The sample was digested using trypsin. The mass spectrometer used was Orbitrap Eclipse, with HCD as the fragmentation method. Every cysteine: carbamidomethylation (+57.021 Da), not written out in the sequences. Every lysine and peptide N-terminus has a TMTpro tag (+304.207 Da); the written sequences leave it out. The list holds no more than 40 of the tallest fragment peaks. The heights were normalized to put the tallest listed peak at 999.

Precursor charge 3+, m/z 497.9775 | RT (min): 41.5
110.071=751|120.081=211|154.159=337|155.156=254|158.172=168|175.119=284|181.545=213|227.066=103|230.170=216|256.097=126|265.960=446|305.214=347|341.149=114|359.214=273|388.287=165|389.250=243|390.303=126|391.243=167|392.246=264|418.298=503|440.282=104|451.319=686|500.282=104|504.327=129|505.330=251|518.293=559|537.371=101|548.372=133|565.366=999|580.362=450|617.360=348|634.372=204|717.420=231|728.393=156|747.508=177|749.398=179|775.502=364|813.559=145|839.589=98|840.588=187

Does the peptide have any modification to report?
No, none.

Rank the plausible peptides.
LFPLHEK
Reliability: 0.99

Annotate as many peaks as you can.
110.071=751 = imm. H|120.081=211 = imm. F|154.159=337 = unknown|155.156=254 = unknown|158.172=168 = unknown|175.119=284 = unknown|181.545=213 = unknown|227.066=103 = unknown|230.170=216 = unknown|256.097=126 = unknown|265.960=446 = unknown|305.214=347 = whole tag|341.149=114 = unknown|359.214=273 = y3(2+)|388.287=165 = unknown|389.250=243 = unknown|390.303=126 = a1|391.243=167 = unknown|392.246=264 = unknown|418.298=503 = b1|440.282=104 = unknown|451.319=686 = y1|500.282=104 = unknown|504.327=129 = unknown|505.330=251 = unknown|518.293=559 = unknown|537.371=101 = a2|548.372=133 = unknown|565.366=999 = b2|580.362=450 = y2|617.360=348 = unknown|634.372=204 = unknown|717.420=231 = y3|728.393=156 = unknown|747.508=177 = a4|749.398=179 = unknown|775.502=364 = b4|813.559=145 = unknown|839.589=98 = unknown|840.588=187 = unknown

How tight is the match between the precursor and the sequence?
Against the calculated m/z of 497.9775, the error is 0.0 ppm.

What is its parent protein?
Midasin (Mdn1, A2ANY6), residues 3568 to 3574.